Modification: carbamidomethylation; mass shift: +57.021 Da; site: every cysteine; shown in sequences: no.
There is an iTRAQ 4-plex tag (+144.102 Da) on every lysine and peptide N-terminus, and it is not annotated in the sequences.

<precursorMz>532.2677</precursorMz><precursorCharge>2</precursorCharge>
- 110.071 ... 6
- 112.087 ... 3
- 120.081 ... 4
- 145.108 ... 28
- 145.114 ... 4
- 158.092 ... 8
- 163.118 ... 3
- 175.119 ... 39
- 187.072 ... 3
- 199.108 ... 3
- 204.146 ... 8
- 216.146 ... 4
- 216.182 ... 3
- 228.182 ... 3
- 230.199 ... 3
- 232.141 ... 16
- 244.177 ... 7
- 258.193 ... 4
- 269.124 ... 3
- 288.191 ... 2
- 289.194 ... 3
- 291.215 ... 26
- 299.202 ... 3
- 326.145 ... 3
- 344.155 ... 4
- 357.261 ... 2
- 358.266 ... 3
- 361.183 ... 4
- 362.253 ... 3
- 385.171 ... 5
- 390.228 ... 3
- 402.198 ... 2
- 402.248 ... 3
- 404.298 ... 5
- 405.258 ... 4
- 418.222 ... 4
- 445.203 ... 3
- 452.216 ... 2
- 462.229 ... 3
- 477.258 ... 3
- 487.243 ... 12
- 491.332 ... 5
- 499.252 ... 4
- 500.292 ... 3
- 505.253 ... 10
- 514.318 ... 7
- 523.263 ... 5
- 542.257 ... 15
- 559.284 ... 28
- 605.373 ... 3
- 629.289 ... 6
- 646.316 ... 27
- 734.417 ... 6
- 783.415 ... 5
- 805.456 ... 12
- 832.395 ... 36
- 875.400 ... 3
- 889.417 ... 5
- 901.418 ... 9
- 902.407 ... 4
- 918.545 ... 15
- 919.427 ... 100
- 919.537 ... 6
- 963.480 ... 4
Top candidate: SWSPTGER
Estimated confidence: 99%
Modifications: only the fixed ones
Elemental formula: C43[13C]3H70N13[15N]O15
Mass error: -0.7 ppm
Matched intensity: 49%
From protein: Hematopoietic progenitor cell antigen CD34 (Cd34, Q64314)
Taxon: Mus musculus
Explained peaks:
* 112.087 = imm. R-17
* 145.108 = whole tag
* 158.092 = y1-17
* 175.119 = y1
* 187.072 = internal GE
* 199.108 = internal PT
* 204.146 = a1
* 232.141 = b1
* 344.155 = y3-17
* 361.183 = y3
* 385.171 = internal PTGE
* 390.228 = a2
* 418.222 = b2
* 445.203 = y4-17
* 462.229 = y4
* 477.258 = a3
* 487.243 = b3-18
* 505.253 = b3
* 523.263 = parent-18^2
* 542.257 = y5-17
* 559.284 = y5
* 629.289 = y6-17
* 646.316 = y6
* 832.395 = y7
* 889.417 = b7

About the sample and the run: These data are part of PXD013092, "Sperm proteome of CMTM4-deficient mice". Species sampled: Mus musculus. Sample details: material: sperm; itraq mix: Cmtm4 knockout and wild type. Digested with trypsin. Run on Q Exactive.